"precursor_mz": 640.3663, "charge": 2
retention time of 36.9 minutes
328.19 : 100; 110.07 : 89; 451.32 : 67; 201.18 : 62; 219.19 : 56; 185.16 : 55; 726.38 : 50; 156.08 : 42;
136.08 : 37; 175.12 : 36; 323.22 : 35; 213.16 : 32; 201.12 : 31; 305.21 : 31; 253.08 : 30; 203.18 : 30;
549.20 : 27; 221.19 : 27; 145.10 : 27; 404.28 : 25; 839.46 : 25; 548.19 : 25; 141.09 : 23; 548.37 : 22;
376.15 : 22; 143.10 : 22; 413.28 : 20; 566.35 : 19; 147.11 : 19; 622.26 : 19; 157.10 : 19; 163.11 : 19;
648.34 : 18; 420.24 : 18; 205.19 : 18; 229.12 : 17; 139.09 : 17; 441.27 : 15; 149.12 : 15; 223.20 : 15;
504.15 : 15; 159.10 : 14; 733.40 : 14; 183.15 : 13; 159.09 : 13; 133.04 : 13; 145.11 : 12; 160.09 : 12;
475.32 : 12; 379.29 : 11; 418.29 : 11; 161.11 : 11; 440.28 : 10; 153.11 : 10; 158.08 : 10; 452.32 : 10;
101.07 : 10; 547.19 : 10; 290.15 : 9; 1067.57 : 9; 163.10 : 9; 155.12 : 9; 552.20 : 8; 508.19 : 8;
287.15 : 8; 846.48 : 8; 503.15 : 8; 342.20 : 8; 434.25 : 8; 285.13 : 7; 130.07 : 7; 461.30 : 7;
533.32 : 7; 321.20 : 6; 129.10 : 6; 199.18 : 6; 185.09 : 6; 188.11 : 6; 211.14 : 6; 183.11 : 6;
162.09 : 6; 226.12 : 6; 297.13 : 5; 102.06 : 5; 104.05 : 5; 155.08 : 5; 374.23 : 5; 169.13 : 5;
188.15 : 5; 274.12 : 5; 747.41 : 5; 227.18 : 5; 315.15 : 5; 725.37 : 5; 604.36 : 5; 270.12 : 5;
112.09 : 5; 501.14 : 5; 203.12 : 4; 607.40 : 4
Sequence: LVDIIC[Carbamidomethyl]DK[iTRAQ8plex] 99%
Mods: carbamidomethylation on C6 and an iTRAQ 8-plex tag on K8
Chemical formula: C49[13C]7H98N13[15N]O17S
Precursor error: +1.6 ppm
Intensity explained: 25%
Backbone bonds with an ion: 6 of 7
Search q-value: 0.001
Protein match: Ras-related protein Rab-3 (C7M84_018066, A0A3R7LV91)
Residues: 41-48
Observed mass: 1278.718 Da
Stretches of unproven order: L1-V2
Labelled peaks: 133.04 (imm(C(cam))); 185.16 (a(2)); 213.16 (b(2)); 328.19 (b(3)); 342.20 (internal DII); 413.28 (a(4)); 420.24 (y(4)^2); 441.27 (b(4)); 451.32 (y(1)); 566.35 (y(2)); 726.38 (y(3)); 839.46 (y(4)); 1067.57 (y(6))

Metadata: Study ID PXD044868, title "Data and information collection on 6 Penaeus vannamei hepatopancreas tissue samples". The sample under study is from Penaeus vannamei. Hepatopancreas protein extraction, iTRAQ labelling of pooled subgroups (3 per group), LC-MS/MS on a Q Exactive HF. The protease used was trypsin. Instrument = Q Exactive HF.